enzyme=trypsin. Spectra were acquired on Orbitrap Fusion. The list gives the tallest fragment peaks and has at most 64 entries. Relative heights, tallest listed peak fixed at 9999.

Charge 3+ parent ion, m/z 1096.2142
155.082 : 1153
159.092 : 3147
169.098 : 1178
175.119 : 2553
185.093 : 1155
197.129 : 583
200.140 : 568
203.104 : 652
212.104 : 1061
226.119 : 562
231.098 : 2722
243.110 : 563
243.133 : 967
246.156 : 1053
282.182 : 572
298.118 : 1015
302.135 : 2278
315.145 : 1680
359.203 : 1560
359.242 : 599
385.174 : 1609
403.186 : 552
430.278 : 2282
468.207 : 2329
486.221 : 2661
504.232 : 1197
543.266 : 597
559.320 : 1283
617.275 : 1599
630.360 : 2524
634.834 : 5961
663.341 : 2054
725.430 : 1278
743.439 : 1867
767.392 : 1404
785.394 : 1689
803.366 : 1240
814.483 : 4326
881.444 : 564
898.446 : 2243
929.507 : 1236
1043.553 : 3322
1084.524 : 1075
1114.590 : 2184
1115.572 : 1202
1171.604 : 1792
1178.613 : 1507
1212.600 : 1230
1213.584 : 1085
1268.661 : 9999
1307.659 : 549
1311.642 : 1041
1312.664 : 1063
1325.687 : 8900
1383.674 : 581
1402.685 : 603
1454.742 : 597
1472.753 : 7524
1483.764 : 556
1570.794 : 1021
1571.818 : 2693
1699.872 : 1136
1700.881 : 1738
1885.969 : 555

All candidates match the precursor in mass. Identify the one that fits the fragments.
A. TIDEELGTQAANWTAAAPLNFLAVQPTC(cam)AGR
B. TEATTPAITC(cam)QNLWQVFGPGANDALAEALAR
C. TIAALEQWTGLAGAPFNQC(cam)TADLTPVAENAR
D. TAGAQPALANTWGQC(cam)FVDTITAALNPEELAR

Result: B, TEATTPAITC(cam)QNLWQVFGPGANDALAEALAR. Matched b and y ion counts: 1 for A, 24 for B, 3 for C and 3 for D.

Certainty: 0.99
Fragment ions: int. GP at 155.082 | imm W at 159.092 | int. PA at 169.098 | y1+ at 175.119 | a2+ at 203.104 | int. GPG at 212.104 | int. PGA at 226.119 | b2+ at 231.098 | int. QN at 243.110 | y2+ at 246.156 | int. PAI at 282.182 | b3+ at 302.135 | int. WQ at 315.145 | y3+ at 359.242 | b4-H2O+ at 385.174 | b4+ at 403.186 | y4+ at 430.278 | b5-H2O+ at 486.221 | b5+ at 504.232 | y5+ at 559.320 | y6+ at 630.360 | y13++ at 634.834 | y14++ at 663.341 | y7-H2O+ at 725.430 | y7+ at 743.439 | b8-H2O+ at 767.392 | y8+ at 814.483 | y9+ at 929.507 | y10+ at 1043.553 | y11+ at 1114.590 | y12+ at 1171.604 | y13+ at 1268.661 | y14-H2O+ at 1307.659 | y14+ at 1325.687 | b13-H2O+ at 1383.674 | y15-H2O+ at 1454.742 | y15+ at 1472.753 | y16+ at 1571.818 | y17+ at 1699.872 | y17+ M+1 at 1700.881 | y18+ at 1885.969